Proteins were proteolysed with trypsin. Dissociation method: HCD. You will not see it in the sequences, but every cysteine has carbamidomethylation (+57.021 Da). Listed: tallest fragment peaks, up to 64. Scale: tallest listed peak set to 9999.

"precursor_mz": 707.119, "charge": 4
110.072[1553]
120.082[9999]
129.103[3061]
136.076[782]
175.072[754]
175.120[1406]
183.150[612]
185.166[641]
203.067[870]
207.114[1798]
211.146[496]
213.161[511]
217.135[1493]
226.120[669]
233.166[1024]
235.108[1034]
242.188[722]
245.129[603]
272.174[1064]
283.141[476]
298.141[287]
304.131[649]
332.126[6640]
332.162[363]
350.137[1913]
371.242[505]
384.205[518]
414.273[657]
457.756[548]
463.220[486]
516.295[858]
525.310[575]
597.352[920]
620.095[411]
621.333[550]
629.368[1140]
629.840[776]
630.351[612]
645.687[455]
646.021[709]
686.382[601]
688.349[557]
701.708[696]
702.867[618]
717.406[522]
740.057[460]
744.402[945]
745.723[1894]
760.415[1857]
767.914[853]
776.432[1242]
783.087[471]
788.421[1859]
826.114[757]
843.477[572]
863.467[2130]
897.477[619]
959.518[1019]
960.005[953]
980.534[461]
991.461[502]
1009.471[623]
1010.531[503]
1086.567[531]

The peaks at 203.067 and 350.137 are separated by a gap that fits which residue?
Between the peaks lies a gap of 147.070, matching phenylalanine (F), for which the residue mass is 147.068.

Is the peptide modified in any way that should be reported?
Nope.

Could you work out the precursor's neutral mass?
2824.447 Da, where the mass equals 4 times (m/z − 1.00728).

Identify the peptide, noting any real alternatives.
DSFLKDGQPFRYISGSIHYSRVPR
Assignment confidence: 99%

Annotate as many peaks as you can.
110.072 imm H; 120.082 imm F; 136.076 imm Y; 175.072 a2; 175.120 y1; 203.067 b2; 207.114 int. SF-CO; 217.135 int. PF-CO; 226.120 int. QP; 235.108 int. SF; 242.188 int. LK; 245.129 int. PF; 272.174 y2; 283.141 int. GQP; 332.126 b3-H2O; 350.137 b3; 371.242 y3; 457.756 y7^2; 463.220 b4; 597.352 y5-NH3; 629.840 y11^2; 645.687 y16^3; 646.021 y16^3 isotope; 686.382 y12^2; 702.867 parent-NH3^4; 745.723 y19^3; 760.415 y6-NH3; 767.914 y13^2; 788.421 y20^3; 826.114 y21^3; 897.477 y7-NH3; 959.518 y16-NH3^2